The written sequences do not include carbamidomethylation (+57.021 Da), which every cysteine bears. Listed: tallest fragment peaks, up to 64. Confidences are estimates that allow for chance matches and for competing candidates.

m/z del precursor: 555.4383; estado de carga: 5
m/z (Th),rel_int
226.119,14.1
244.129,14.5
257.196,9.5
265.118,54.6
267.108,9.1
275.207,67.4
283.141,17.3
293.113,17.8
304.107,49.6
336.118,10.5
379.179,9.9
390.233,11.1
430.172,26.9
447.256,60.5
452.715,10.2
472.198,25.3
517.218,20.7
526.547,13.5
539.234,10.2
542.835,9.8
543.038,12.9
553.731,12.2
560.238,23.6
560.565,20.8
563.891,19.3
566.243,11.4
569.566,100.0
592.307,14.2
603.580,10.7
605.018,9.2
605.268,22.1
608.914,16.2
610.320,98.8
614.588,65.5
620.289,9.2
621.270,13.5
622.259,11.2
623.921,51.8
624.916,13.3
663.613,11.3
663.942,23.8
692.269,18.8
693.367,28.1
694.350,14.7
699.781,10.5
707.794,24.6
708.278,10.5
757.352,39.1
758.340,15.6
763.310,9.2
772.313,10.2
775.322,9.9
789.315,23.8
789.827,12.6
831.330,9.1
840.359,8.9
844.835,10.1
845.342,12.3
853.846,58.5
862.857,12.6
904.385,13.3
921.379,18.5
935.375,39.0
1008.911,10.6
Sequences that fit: {"YEHFDKGDYQDHGNYFM(ox)YGDKK": "99%"}
Molecular formula: C125H165N31O40S | Theoretical neutral mass: 2772.1551 Da | Mass error: +0.0 ppm | Protein match: Uncharacterized protein (pdam_00012809, A0A3M6T7Y9) | Neutral mass: 2772.155 Da | Order not fixed by the main ion series: Y1-E2, F4-D5, K6-D11, H12-N14
Annotation: 569.566 is b14+++, 610.320 is y5+, 275.207 is y2+, 447.256 is y4+, 853.846 is b14++, 265.118 is a2+, 623.921 is b15+++, 757.352 is y6+, 935.375 is b15++, 430.172 is b3+, 692.269 is b5+, 293.113 is b2+, 244.129 is internal-DK, 592.307 is y5-H2O+, 845.342 is b14-H2O++ 13C, 390.233 is y3+, 1008.911 is b16++, 336.118 is internal-GDY, 699.781 is b11++, 452.715 is y7++, 844.835 is b14-H2O++, 379.179 is y6++, 257.196 is y2-H2O+, 267.108 is internal-EH

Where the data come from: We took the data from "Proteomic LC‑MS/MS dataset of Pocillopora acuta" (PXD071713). Organism: Pocillopora acuta. Recorded for this sample: material: whole larvae (pool of 10); time: stage 4 settler. enzyme=trypsin. The spectra come from Q Exactive HF, and fragmentation was by HCD.